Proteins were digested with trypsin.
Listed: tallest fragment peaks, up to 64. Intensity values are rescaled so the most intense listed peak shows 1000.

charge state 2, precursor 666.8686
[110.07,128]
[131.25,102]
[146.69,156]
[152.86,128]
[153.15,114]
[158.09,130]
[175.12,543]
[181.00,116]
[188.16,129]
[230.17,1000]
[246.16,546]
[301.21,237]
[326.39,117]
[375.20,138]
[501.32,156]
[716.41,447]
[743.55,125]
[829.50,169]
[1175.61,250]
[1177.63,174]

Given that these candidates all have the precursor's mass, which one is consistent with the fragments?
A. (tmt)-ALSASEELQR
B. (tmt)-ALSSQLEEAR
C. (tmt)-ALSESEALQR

Result: B, (tmt)-ALSSQLEEAR.

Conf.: 0.99
Fragment annotation: y1-NH3 (158.09), y1 (175.12), tag ion (230.17), y2 (246.16), b1 (301.21), y3 (375.20), b3 (501.32), b5 (716.41), b6 (829.50)